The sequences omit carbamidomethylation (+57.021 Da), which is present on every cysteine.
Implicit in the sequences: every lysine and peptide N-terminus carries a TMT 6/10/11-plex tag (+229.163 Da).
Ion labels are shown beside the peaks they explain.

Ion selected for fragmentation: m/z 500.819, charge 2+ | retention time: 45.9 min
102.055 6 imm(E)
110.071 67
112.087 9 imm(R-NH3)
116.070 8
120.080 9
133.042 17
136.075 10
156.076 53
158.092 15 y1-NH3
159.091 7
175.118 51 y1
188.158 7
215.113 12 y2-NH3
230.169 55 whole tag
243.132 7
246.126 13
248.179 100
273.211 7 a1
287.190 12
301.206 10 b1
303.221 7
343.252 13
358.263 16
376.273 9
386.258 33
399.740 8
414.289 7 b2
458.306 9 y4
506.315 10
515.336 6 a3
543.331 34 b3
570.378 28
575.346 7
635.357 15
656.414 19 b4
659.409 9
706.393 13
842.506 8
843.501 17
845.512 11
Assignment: ALELLGR (prob. 55%); or LAELIGR (prob. 25%); or ALELIGR (prob. 10%)

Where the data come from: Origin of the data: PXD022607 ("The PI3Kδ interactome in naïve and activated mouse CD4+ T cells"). Sample source (organism): Mus musculus. Experimental condition: material: CD4+ T cell blasts; extract: streptavidin affinity purification; mixed: p110δ-AviTag vs control pull-down, unstimulated vs TCR-stimulated. The enzyme used for digestion was trypsin. Note that the data were acquired on Q Exactive Plus with HCD fragmentation.